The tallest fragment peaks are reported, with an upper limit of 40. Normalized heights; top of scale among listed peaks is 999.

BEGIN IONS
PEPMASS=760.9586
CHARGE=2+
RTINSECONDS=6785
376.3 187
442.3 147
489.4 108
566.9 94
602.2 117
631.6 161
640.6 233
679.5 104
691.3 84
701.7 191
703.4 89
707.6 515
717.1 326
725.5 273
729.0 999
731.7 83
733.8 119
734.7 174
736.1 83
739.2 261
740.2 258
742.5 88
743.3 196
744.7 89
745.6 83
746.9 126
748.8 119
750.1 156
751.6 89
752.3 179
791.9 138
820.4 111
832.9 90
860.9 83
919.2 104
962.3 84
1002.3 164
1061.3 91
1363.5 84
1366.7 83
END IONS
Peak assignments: [(376.3, "y1"), (489.4, "y2"), (691.3, "b5"), (820.4, "b6")]
Top hit: [TMT6plex]-AFGGEEVILK[TMT6plex] (90%)
Mods: a TMT 6/10/11-plex tag on the N-terminus and a TMT 6/10/11-plex tag on K10
Calculated mass: 1519.9016 Da
Share of listed intensity explained: 7%
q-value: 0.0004
Protein match: Zinc finger protein 318 (ZNF318, Q5VUA4)
Protein positions: 1409-1418
Organism: Homo sapiens
Precursor neutral mass: 1519.903 Da
Stretches of unproven order: A1-E5, V7-I8

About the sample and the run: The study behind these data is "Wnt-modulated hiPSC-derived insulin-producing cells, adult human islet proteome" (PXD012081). Taxon: Homo sapiens. Recorded for this sample: run type: fraction series; material: hiPSC-derived pancreatic endocrine cells and adult pancreatic islets (mixed in TMT pool); extract: basic pH reversed-phase peptide fraction. Digestion enzyme: trypsin. Mass spectrometer Orbitrap Fusion, fragmentation CID. Expect fragment mass errors of up to 0.5 m/z.